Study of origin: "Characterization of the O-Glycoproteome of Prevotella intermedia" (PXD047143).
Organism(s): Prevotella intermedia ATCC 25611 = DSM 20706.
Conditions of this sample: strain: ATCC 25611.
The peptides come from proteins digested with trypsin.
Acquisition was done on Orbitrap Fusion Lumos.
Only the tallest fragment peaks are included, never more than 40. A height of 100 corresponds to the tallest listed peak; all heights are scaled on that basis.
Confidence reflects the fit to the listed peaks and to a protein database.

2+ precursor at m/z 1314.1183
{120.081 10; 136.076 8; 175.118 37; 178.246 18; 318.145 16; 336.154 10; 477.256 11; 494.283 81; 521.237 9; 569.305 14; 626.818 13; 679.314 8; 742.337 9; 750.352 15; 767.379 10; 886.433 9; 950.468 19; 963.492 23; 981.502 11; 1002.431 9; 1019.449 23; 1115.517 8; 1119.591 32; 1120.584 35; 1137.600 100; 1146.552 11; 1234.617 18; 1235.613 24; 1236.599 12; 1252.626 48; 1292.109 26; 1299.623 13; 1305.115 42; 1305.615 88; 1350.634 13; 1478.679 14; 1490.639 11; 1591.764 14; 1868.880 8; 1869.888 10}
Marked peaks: y1 +R (175.118), y3 +YR (494.283), y6 +ASD (767.379), y10 (1137.600), y11 +D (1252.626), y11++ (626.818), y15++ (886.433), y20++ (1146.552), b3 +STF (336.154), b7 (742.337), b9 +NY (1019.449), b13 (1490.639), y3-NH3 (477.256), y5-NH3 (679.314), y6-NH3 (750.352), y8-NH3 (950.468), y10-H2O (1119.591), y11-H2O (1234.617), y12-NH3 (1350.634), y13-NH3 (1478.679), y14-NH3 (1591.764), y16-NH3 (1868.880), b3-H2O (318.145), precursor-H2O++ (1305.115), precursor-NH3++ (1305.615), imm. F (120.081), imm. Y (136.076), y11-H2O isotope (1235.613), y16-NH3 isotope (1869.888)
Best hit: STFYGSVNYLQDDGITVASDYRR - 90%
PTMs: none
Formula: C115H171N31O40
Theoretical neutral mass: 2626.2300 Da
Precursor mass error: -3.0 ppm
Cleavages seen: 9 of 22
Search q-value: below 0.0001
Measured neutral mass: 2626.222 Da